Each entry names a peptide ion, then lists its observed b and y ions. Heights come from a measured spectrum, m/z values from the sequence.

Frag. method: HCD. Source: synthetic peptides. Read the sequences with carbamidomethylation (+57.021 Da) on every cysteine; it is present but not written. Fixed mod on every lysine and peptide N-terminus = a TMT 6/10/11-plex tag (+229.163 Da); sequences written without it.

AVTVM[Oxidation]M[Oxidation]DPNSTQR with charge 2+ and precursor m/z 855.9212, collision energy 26
301.207|59 [b1] 400.276|118 [b2] 600.392|59 [b4] 702.353|1000 [y6] 1009.490|412 [b7]

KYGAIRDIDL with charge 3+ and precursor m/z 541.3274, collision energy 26
132.102|500 [y1] 247.129|667 [y2] 294.218|1000 [b1++] 375.749|500 [b2++] 404.260|167 [b3++]
439.779|333 [b4++] 496.321|667 [b5++] 631.885|167 [b7++] 745.940|333 [b9++]

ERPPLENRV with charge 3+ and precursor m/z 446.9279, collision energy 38
118.086|114 [y1] 258.161|714 [b2++] 274.187|86 [y2] 306.687|114 [b3++] 355.213|86 [b4++]
359.213|400 [b1] 364.208|200 [y6++] 388.230|657 [y3] 411.755|371 [b5++] 412.735|343 [y7++]
476.277|1000 [b6++] 490.785|143 [y8++] 515.314|171 [b2] 517.273|914 [y4] 533.298|657 [b7++]
630.357|571 [y5] 727.410|714 [y6] 824.462|514 [y7]

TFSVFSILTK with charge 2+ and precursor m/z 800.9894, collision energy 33
331.218|920 [b1] 376.276|930 [y1] 477.323|1000 [y2] 478.286|540 [b2] 565.318|710 [b3]
590.407|890 [y3] 664.387|800 [b4] 703.492|300 [y4] 790.524|590 [y5] 811.455|470 [b5]
898.487|340 [b6] 937.592|580 [y6] 1011.571|220 [b7] 1036.660|150 [y7] 1123.692|210 [y8]
1124.655|280 [b8] 1225.703|90 [b9] 1270.761|170 [y9]

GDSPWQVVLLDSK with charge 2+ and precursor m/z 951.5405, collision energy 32
287.192|50 [b1] 376.276|130 [y1] 402.219|650 [b2] 463.308|1000 [y2] 489.251|340 [b3]
578.335|270 [y3] 586.303|20 [b4] 691.419|230 [y4] 772.383|130 [b5] 804.503|310 [y5]
900.441|330 [b6] 903.571|300 [y6] 999.510|320 [b7] 1002.640|170 [y7] 1098.578|250 [b8]
1130.698|80 [y8] 1211.662|160 [b9] 1316.778|30 [y9] 1324.746|90 [b10] 1413.830|120 [y10]
1439.773|260 [b11] 1500.862|140 [y11] 1526.805|20 [b12] 1615.889|10 [y12]

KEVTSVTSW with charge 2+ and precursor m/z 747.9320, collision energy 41
205.097|390 [y1] 292.129|230 [y2] 458.797|630 [b4++] 502.313|1000 [b5++] 551.847|190 [b6++]
587.428|210 [b1] 602.371|100 [b7++] 645.887|20 [b8++] 716.471|350 [b2] 815.539|200 [b3]
916.587|220 [b4] 1003.619|300 [b5] 1102.687|60 [b6] 1203.735|10 [b7]

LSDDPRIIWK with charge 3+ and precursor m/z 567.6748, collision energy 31
343.254|10 [b1] 376.276|10 [y1] 521.342|1000 [y6++] 545.313|30 [b3] 562.355|20 [y2]
660.340|520 [b4] 788.523|20 [y4]

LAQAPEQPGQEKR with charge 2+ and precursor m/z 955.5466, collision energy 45
175.119|924 [y1] 343.254|1000 [b1] 414.291|902 [b2] 532.377|304 [y2] 542.350|848 [b3]
613.387|207 [b4] 661.419|54 [y3] 839.482|98 [b6] 846.500|54 [y5] 943.552|207 [y6]
967.541|43 [b7] 1071.611|76 [y7] 1297.706|217 [y9] 1368.743|54 [y10] 1567.839|54 [y12]